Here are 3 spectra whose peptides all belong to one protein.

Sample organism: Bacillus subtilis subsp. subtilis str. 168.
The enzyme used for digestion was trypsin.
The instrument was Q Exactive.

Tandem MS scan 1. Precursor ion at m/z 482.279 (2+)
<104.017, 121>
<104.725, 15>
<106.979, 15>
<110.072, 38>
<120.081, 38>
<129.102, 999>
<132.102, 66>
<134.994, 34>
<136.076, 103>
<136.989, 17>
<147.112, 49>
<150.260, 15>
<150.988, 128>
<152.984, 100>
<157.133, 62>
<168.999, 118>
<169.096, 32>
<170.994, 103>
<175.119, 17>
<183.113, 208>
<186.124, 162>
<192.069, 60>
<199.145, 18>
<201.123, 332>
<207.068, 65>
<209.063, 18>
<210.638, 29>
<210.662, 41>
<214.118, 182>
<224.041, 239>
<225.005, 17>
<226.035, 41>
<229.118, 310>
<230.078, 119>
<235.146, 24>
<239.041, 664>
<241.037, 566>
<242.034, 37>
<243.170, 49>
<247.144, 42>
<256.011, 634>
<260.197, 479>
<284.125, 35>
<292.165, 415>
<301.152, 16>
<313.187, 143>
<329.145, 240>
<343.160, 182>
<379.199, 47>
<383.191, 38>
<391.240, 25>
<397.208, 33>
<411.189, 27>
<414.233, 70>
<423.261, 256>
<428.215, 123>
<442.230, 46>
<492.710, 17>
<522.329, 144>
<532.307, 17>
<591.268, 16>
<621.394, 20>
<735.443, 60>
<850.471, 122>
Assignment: LDNVVYKL (very strong, 99%)
Fragment annotation: 132.102 [y1], 136.076 [immonium Y], 201.123 [a2], 229.118 [b2], 243.170 [y2-NH3], 260.197 [y2], 313.187 [internal NVV], 329.145 [internal DNV], 343.160 [b3], 414.233 [a4], 423.261 [y3], 428.215 [internal DNVV], 442.230 [b4], 522.329 [y4], 621.394 [y5], 735.443 [y6], 850.471 [y7]

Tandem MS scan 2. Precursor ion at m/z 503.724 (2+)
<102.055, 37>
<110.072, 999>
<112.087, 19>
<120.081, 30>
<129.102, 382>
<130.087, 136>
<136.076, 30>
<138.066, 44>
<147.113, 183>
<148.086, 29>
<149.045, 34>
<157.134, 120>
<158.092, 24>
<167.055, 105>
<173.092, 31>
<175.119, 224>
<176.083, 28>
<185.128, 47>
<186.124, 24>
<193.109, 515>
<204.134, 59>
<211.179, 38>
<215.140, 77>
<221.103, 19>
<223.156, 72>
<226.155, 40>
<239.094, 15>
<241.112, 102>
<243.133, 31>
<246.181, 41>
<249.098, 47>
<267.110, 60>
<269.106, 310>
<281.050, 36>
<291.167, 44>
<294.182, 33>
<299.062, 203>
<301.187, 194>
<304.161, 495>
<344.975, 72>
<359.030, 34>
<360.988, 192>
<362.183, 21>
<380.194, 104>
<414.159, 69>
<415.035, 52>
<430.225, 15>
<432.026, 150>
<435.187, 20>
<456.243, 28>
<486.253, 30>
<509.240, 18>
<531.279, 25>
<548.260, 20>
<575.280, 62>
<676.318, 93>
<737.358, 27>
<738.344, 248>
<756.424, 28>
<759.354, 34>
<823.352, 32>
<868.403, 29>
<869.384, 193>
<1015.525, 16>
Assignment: HMYGVN[Deamidated]ER (very strong, 98%)
Fragment annotation: 102.055 [immonium E], 110.072 [immonium H], 112.087 [immonium R-NH3], 136.076 [immonium Y], 158.092 [y1-NH3], 175.119 [y1], 241.112 [a2], 269.106 [b2], 304.161 [y2], 414.159 [b3-H2O], 435.187 [internal YGVN[Deamidated]], 575.280 [y5], 738.344 [y6], 869.384 [y7]

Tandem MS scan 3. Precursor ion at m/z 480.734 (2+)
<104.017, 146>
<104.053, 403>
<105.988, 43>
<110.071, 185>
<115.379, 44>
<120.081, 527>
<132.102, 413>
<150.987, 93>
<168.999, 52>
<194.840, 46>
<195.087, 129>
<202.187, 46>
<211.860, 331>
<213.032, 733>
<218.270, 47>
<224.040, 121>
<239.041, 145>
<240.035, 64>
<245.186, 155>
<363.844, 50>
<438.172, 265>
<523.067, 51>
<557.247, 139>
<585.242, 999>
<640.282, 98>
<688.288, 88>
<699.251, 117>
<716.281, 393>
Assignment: HGENFMIL (very strong, 99%)
Fragment annotation: 104.053 [immonium M], 110.071 [immonium H], 120.081 [immonium F], 132.102 [y1], 195.087 [b2], 245.186 [y2], 438.172 [b4], 557.247 [a5], 585.242 [b5], 688.288 [a6], 699.251 [b6-NH3], 716.281 [b6]

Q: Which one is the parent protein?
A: Small ribosomal subunit protein uS4 (rpsD, P21466).

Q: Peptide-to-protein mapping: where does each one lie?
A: HMYGVNER (59-66), HGENFMIL (82-89), LDNVVYKL (94-101).

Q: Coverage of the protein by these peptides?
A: 24 of 200 residues; coverage 12%.